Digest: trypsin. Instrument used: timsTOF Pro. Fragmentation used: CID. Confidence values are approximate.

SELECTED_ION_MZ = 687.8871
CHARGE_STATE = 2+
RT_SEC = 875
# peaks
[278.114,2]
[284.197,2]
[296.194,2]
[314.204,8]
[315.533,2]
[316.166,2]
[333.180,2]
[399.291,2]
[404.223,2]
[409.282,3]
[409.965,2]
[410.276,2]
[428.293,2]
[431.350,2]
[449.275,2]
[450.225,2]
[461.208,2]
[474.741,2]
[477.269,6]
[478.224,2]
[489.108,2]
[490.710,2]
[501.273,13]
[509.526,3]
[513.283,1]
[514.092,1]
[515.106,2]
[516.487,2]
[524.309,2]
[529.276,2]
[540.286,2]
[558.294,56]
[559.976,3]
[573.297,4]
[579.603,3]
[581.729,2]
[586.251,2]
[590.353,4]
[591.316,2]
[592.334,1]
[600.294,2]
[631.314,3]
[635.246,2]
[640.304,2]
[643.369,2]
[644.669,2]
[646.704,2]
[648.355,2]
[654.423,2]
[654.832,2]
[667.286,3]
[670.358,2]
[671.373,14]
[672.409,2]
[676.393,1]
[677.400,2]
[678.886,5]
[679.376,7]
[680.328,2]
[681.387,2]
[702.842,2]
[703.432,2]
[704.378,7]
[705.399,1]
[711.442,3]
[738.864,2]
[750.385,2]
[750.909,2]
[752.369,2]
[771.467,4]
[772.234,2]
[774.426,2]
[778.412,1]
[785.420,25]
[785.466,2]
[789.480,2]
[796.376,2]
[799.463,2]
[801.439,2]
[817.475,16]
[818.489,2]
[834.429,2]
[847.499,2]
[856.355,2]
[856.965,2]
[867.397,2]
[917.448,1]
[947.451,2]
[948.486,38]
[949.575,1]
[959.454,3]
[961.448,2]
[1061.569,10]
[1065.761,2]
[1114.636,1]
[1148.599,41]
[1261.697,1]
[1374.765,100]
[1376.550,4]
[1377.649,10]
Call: IISLYNIGPAASR
Estimated confidence: firm
Molecular formula: C62H103N17O18
Calculated mass: 1373.7667 Da
Error: -5.1 ppm
Share of listed intensity explained: 68%
Backbone bonds with an ion: 9 of 12
Measured neutral mass: 1373.760 Da
Order not shown by the fragments: A11-R13
Peaks accounted for:
| m/z | ion |
|---|---|
| 296.194 | b3-H2O |
| 314.204 | b3 |
| 333.180 | y3 |
| 404.223 | y4 |
| 409.282 | b4-H2O |
| 474.741 | y9++ |
| 477.269 | ISLY internal |
| 478.224 | SLYN internal |
| 501.273 | y5 |
| 540.286 | y6-H2O |
| 558.294 | y6 |
| 590.353 | b5 |
| 671.373 | y7 |
| 678.886 | precursor-H2O++ |
| 679.376 | precursor-NH3++ |
| 785.420 | y8 |
| 789.480 | a7 |
| 799.463 | b7-H2O |
| 817.475 | b7 |
| 948.486 | y9 |
| 1061.569 | y10 |
| 1148.599 | y11 |
| 1374.765 | precursor |